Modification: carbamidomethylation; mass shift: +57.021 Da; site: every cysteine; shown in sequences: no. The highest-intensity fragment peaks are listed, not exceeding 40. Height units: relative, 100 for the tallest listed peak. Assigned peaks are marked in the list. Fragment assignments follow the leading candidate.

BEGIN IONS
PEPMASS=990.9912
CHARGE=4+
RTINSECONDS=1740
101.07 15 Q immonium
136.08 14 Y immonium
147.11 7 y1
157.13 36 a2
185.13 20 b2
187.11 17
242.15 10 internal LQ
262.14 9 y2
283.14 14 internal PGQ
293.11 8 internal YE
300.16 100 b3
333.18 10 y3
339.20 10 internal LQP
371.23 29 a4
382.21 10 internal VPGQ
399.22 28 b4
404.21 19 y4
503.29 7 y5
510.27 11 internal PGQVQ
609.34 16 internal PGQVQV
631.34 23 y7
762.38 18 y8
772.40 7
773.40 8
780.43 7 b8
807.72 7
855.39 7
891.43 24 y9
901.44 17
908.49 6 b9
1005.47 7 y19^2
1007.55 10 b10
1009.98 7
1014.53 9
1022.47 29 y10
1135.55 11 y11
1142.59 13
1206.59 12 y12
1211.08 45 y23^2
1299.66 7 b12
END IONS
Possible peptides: {"AIDVPGQVQVYELQPSNLEADQPLQAIMEMGAVAADK + a sodium ion in place of a proton (+21.982 Da) (site open)": "very likely"}
Protein: BAG family molecular chaperone regulator 3 (BAG3, O95817) | Location: 498-534 | Taxon: Homo sapiens | Measured neutral mass: 3959.936 Da

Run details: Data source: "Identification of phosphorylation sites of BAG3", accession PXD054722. Taxonomy: Homo sapiens. Sample details: strain: HEK293; material: cells; genotype: BAG3-FLAG + empty Myc vector; extract: anti-FLAG immunoprecipitate, BAG3 gel band, trypsin digest. Digestion protease: trypsin. Fragmentation: HCD; instrument: Q Exactive.